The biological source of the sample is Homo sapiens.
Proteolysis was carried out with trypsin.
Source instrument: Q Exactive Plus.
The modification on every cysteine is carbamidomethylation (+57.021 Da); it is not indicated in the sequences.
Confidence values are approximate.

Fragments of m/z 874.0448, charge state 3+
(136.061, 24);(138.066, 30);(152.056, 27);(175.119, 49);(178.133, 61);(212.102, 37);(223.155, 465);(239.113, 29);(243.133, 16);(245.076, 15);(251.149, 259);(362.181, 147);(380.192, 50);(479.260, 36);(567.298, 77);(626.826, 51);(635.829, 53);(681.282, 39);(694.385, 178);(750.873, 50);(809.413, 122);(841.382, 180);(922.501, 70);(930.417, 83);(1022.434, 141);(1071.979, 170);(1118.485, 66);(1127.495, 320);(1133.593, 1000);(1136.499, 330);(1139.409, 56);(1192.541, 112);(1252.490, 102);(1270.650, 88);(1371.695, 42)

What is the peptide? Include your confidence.
HIEVS(ph)DDEDETHPNIDTASLFR
Confidence in the match: 99%

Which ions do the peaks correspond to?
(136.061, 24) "?";(138.066, 30) "?";(152.056, 27) "?";(175.119, 49) "y1";(178.133, 61) "?";(212.102, 37) "int. PN";(223.155, 465) "a2";(239.113, 29) "int. TH";(243.133, 16) "int. IE";(245.076, 15) "int. DE";(251.149, 259) "b2";(362.181, 147) "b3-18";(380.192, 50) "b3";(479.260, 36) "b4";(567.298, 77) "y10^2";(626.826, 51) "y11-18^2";(635.829, 53) "y11^2";(681.282, 39) "?";(694.385, 178) "y6";(750.873, 50) "y13^2";(809.413, 122) "y7";(841.382, 180) "p-98^3";(922.501, 70) "y8";(930.417, 83) "y16^2";(1022.434, 141) "?";(1071.979, 170) "y19-98^2";(1118.485, 66) "?";(1127.495, 320) "?";(1133.593, 1000) "y10";(1136.499, 330) "y20-98^2";(1139.409, 56) "?";(1192.541, 112) "?";(1252.490, 102) "b11-98";(1270.650, 88) "y11";(1371.695, 42) "y12"

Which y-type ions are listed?
y1, y6, y7, y8, y10, y11, y12, y13 and y16.

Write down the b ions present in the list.
b2, b3 and b4.